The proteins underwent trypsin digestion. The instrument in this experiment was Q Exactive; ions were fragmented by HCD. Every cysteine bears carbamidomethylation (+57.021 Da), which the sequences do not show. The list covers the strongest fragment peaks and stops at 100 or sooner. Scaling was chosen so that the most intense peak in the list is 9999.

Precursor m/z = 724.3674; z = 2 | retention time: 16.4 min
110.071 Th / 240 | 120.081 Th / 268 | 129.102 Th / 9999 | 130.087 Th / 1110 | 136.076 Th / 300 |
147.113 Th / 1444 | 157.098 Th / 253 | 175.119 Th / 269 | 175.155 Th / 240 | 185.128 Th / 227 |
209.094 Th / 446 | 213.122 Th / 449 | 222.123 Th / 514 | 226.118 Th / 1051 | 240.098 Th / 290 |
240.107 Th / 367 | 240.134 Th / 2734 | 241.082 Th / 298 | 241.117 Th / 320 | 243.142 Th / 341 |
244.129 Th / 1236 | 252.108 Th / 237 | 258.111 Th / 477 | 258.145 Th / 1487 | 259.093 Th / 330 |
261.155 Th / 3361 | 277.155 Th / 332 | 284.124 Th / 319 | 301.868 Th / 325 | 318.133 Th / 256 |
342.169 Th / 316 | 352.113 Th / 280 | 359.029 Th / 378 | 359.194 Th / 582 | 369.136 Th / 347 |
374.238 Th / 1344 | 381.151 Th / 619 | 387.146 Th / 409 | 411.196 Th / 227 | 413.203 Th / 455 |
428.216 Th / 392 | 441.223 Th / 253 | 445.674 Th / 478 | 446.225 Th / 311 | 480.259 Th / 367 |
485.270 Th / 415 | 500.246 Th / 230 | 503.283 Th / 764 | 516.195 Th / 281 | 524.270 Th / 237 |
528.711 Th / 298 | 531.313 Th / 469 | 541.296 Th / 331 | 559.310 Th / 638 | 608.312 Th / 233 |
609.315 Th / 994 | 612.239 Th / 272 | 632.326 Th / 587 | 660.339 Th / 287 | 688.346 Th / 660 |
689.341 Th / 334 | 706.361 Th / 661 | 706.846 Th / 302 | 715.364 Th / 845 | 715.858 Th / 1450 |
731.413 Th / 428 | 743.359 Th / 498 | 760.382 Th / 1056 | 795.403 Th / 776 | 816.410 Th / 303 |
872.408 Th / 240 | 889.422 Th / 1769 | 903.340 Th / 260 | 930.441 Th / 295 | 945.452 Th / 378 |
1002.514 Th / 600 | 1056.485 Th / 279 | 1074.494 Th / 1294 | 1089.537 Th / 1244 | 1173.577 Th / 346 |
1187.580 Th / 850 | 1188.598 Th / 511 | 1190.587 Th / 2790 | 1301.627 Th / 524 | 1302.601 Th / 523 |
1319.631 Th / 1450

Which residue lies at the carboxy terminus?
Lysine [K].

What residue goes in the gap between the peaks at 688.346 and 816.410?
A difference of 128.064 is observed; it matches glutamine (Q), residue mass 128.059.

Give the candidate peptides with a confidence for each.
KETSIEQEELNK
Certainty: near certain
Runners-up: -

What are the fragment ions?
129.10 [y1-H2O] | 261.16 [y2] | 1190.59 [y10] | 240.13 [b2-H2O] | 889.42 [y7] | 258.15 [b2] | 715.86 [prec-NH3^2] | 1319.63 [y11] | 147.11 [y1] | 374.24 [y3] | 1074.49 [b9] | 1089.54 [y9] | 244.13 [y2-NH3] | 130.09 [y1-NH3] | 760.38 [y6] | 1187.58 [b10] | 715.36 [prec-H2O^2] | 503.28 [y4] | 688.35 [b6] | 559.31 [b5] | 1002.51 [y8] | 632.33 [y5] | 359.19 [b3] | 1301.63 [b11] | 1302.60 [y11-NH3] | 743.36 [y6-NH3] | 531.31 [a5] | 485.27 [y4-H2O] | 428.22 [b4-H2O] | 945.45 [b8] | 541.30 [b5-H2O] | 259.09 [int EE] | 241.12 [b2-NH3] | 342.17 [b3-NH3] | 446.23 [b4] | 816.41 [b7] | 241.08 [int EE-H2O] | 516.20 [int EQEE] | 1056.49 [b9-H2O] | 872.41 [y7-NH3]

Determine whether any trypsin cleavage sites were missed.
The chain stayed uncut after K1, which makes 1.

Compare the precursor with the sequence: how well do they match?
Calculated m/z: 724.3674; error: 0.0 ppm.

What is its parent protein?
Histidine kinase/HSP90-like ATPase domain-containing protein (BJF96_g10073, A0AA44W839), residues 255 to 266; number of other genes with the same peptide: 1.